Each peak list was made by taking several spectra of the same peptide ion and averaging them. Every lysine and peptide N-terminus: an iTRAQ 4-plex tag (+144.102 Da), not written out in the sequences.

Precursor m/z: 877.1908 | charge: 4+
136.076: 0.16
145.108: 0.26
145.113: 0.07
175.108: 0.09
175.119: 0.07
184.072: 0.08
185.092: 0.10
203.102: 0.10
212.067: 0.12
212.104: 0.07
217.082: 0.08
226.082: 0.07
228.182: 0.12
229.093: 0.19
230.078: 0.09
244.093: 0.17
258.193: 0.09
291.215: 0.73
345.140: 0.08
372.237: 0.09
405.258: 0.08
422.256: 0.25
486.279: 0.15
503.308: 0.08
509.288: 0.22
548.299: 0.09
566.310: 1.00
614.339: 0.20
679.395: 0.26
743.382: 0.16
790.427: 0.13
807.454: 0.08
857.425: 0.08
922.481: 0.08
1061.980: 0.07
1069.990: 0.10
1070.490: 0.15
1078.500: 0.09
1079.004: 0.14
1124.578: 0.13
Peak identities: 566.310 is y4 | 291.215 is y1 | 145.108 is whole tag | 679.395 is y5 | 422.256 is y2 | 509.288 is y3 | 614.339 is b4 | 229.093 is internal-NN | 244.093 is internal-EN | 743.382 is b5 | 486.279 is b3 | 1070.490 is b16-17^2+ 13C | 1079.004 is b16^2+ 13C | 790.427 is y6-17 | 1124.578 is y9 | 203.102 is internal-TT | 185.092 is internal-TT-18 | 1069.990 is b16-17^2+ | 372.237 is b2 | 258.193 is b1 | 548.299 is y4-18 | 175.108 is internal-TT-28 | 1078.500 is b16^2+ | 857.425 is b6 | 345.140 is internal-TDQ | 217.082 is internal-TD | 807.454 is y6 | 922.481 is y7 | 226.082 is internal-EN-18
Candidate: INNQENNNNNNNKNNNIITTDQIGSMK, near certain, 99%
Molecular formula: C133[13C]9H237N46[15N]3O52S
Calculated monoisotopic mass: 3504.7341 Da
Intensity explained: 84%
Cleavages seen: 15 of 26
Residues whose order the peaks leave open: N7-N16

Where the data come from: Biological source: Plasmodium falciparum. How were the ions fragmented? By HCD.